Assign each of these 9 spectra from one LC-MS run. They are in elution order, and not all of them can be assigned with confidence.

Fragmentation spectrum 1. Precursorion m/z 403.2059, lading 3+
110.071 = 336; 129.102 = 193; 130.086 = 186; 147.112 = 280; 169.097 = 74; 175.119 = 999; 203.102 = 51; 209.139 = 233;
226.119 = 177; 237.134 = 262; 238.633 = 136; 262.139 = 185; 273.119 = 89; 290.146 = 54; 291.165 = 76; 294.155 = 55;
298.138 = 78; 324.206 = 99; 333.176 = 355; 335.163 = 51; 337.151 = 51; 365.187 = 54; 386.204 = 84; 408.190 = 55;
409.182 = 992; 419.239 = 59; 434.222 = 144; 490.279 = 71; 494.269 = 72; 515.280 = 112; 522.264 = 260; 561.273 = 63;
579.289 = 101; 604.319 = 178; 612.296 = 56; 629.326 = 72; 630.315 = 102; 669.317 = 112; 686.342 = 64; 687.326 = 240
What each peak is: y(1) at 147.112, y(2) at 262.139, y(3) at 333.176, y(5) at 515.280, y(6) at 629.326, y(7) at 686.342, b(2) at 237.134, b(3) at 294.155, b(4) at 409.182, b(5) at 522.264, b(6) at 579.289, b(6)^2 at 290.146, y(1)-H2O at 129.102, y(1)-NH3 at 130.086, y(6)-NH3 at 612.296, y(7)-NH3 at 669.317, y(7)-NH3^2 at 335.163, b(6)-H2O at 561.273, a(2) at 209.139, a(5) at 494.269, imm(H) at 110.071
First choice: HVGDLGNVT[-18.0106]ADK (35%)

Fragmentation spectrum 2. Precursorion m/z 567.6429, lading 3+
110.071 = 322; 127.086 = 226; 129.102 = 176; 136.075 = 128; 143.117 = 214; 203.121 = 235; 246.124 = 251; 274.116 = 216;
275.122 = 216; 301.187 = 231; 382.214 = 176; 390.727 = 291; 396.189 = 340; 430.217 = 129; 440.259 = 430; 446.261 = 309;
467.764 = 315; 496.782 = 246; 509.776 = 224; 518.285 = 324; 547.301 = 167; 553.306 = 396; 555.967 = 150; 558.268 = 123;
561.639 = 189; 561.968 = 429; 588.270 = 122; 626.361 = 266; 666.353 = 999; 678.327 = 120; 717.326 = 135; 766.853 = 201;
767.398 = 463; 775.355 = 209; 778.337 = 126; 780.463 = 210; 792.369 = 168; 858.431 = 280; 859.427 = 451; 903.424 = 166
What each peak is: y(4) at 440.259, y(6) at 666.353, y(7) at 767.398, b(6) at 626.361, b(7)^2 at 382.214, b(8)^2 at 467.764, b(9)^2 at 518.285, b(9)-NH3^2 at 509.776, p-H2O^3 at 561.639, p-NH3^3 at 561.968, imm(H) at 110.071
First choice: RAEVLGHK[+43.0058]TPEPAPR (40%)

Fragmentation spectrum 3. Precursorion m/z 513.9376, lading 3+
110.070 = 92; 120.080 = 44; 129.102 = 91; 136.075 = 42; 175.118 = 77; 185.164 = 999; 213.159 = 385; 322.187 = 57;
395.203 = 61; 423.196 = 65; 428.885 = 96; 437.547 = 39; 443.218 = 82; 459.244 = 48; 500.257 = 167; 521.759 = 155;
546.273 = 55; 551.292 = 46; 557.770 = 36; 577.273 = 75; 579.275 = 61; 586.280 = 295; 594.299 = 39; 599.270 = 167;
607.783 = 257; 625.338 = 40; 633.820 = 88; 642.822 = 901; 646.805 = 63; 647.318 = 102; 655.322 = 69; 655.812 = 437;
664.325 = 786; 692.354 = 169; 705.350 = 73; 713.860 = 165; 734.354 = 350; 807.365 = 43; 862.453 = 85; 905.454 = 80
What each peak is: y(1) at 175.118, y(2) at 322.187, y(3) at 459.244, y(4) at 546.273, y(5) at 647.318, y(6) at 734.354, y(7) at 905.454, y(8)^2 at 521.759, y(9)^2 at 579.275, y(10)^2 at 607.783, y(11)^2 at 664.325, y(11)^3 at 443.218, y(12)^2 at 713.860, b(2) at 213.159, y(10)-NH3^2 at 599.270, y(11)-H2O^2 at 655.322, y(11)-NH3^2 at 655.812, y(12)-NH3^2 at 705.350, a(2) at 185.164, internal-IGDH at 423.196, imm(H) at 110.070, imm(F) at 120.080
First choice: LVIGDHK[+43.0058]STSHFR (85%)

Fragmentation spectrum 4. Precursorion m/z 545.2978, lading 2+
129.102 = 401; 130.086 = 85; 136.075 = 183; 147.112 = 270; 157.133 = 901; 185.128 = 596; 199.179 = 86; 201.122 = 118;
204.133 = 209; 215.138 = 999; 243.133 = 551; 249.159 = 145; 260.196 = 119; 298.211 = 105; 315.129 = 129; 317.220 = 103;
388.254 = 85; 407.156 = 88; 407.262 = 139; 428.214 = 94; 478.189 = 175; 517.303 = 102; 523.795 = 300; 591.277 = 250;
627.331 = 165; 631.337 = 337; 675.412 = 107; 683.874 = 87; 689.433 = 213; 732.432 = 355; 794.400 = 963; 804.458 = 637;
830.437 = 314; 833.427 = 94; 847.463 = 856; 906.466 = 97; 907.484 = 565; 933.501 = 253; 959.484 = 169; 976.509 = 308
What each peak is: y(1) at 147.112, y(2) at 260.196, y(3) at 407.262, y(5) at 675.412, y(6) at 732.432, y(7) at 847.463, y(8) at 976.509, b(2) at 243.133, y(1)-H2O at 129.102, y(1)-NH3 at 130.086, y(7)-NH3 at 830.437, y(8)-NH3 at 959.484, a(2) at 215.138
First choice: LEDGPK[+43.0058]FLK (90%)

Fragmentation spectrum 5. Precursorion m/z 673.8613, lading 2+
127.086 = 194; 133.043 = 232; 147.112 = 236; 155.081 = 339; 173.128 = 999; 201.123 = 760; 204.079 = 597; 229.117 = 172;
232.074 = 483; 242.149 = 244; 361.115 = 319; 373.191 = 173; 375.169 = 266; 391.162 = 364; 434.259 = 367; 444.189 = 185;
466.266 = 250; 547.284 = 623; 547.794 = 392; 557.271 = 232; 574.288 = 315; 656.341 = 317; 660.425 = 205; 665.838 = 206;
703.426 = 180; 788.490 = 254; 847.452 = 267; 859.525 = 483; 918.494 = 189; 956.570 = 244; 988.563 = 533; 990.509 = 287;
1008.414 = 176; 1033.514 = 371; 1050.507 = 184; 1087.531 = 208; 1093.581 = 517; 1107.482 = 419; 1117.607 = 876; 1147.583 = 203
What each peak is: y(1) at 147.112, y(7) at 847.452, y(8) at 918.494, y(9) at 1033.514, b(2) at 201.123, a(2) at 173.128
First choice: SLLDASEEAIK[+43.0058]K (40%)

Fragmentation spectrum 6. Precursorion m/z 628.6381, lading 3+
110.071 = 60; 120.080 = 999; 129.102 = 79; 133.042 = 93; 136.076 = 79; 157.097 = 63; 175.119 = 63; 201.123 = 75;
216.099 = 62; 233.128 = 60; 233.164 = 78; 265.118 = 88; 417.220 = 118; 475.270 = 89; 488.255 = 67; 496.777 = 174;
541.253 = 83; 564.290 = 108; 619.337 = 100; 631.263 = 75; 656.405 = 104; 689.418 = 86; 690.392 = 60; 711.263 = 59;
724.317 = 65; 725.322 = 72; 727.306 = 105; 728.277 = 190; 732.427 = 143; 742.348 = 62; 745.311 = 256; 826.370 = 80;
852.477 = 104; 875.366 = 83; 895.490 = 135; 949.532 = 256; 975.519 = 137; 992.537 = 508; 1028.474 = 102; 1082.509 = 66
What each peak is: y(5) at 619.337, y(6) at 732.427, y(7) at 895.490, y(8) at 992.537, y(8)^2 at 496.777, b(2) at 157.097, b(7) at 631.263, b(8) at 745.311, y(2)-NH3 at 201.123, y(8)-NH3 at 975.519, y(8)-NH3^2 at 488.255, b(8)-H2O at 727.306, b(8)-NH3 at 728.277, b(9)-NH3 at 875.366, a(2) at 129.102, internal-TN at 216.099, imm(F) at 120.080, imm(Y) at 136.076
First choice: VGSGDTNNFPYLEK[+43.0058]TAK (35%)

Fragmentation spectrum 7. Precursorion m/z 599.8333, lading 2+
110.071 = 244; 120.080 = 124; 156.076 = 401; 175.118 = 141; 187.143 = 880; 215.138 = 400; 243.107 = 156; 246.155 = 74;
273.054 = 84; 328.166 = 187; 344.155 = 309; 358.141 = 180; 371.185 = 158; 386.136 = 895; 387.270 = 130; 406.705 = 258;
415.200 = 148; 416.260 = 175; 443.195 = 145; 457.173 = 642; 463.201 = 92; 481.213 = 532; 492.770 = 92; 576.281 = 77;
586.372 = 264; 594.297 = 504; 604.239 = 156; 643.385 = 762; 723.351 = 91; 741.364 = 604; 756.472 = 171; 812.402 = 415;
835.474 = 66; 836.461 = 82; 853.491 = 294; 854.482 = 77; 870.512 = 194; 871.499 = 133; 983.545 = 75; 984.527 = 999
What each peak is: y(1) at 175.118, y(2) at 246.155, y(4) at 416.260, y(6) at 586.372, y(7) at 643.385, y(8) at 756.472, y(9) at 853.491, y(10) at 984.527, y(10)^2 at 492.770, b(2) at 215.138, b(4) at 443.195, y(9)-NH3 at 836.461, b(3)-H2O at 328.166, a(2) at 187.143, a(4) at 415.200
First choice: TLMN[-17.0265]LGGLAVAR (75%)

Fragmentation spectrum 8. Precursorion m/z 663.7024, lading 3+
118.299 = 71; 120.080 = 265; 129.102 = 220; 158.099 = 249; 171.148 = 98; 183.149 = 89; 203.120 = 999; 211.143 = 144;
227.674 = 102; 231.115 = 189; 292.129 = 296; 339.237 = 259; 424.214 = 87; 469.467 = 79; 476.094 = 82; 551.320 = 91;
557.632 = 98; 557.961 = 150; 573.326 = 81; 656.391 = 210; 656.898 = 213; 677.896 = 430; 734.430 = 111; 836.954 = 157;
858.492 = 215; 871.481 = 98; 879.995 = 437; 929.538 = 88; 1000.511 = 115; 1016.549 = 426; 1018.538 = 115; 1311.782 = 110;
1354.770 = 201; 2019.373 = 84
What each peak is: y(8) at 1016.549, y(11) at 1354.770, y(11)^2 at 677.896, y(12)^2 at 734.430, y(15)^2 at 879.995, y(16)^2 at 929.538, b(2) at 231.115, y(15)-NH3^2 at 871.481, a(2) at 203.120, internal-IP-CO at 183.149, internal-IP at 211.143, internal-SGF at 292.129, internal-PLK at 339.237, imm(F) at 120.080
First choice: MVSGFIPLKPTVK[+43.0058]MLER (25%)

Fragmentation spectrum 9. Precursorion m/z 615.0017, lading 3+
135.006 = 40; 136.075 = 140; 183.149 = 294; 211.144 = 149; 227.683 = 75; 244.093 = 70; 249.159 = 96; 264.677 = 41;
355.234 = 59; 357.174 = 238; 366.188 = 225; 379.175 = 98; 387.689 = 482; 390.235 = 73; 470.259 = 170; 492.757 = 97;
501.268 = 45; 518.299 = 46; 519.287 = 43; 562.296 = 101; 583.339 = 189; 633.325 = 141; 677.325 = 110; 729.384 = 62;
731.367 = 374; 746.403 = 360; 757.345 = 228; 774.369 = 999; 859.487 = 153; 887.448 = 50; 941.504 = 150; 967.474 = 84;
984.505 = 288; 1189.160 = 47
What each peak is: y(4) at 562.296, y(5) at 677.325, y(6) at 774.369, y(6)^2 at 387.689, y(7) at 887.448, y(8) at 984.505, y(8)^2 at 492.757, b(3) at 357.174, b(4) at 470.259, b(5) at 583.339, b(6) at 746.403, b(7) at 859.487, y(6)-NH3 at 757.345, y(6)-NH3^2 at 379.175, y(8)-NH3 at 967.474, b(6)-NH3 at 729.384, internal-IP-CO at 183.149, internal-IP at 211.144, internal-DQ at 244.093, internal-QLI at 355.234, internal-LIY at 390.235, imm(Y) at 136.075
First choice: LDQLIYIPLPDEK[+43.0058]SR (90%)

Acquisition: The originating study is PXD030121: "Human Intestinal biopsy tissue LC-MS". The material is from Homo sapiens. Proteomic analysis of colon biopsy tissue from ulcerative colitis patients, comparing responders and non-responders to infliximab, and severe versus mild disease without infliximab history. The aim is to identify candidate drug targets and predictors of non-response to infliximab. Conditions of this sample: material: colon biopsy tissue; clinical group: severe ulcerative colitis; treatment: none (no infliximab history). Digestion: trypsin. Recorded with HCD fragmentation (instrument: Orbitrap Exploris 480).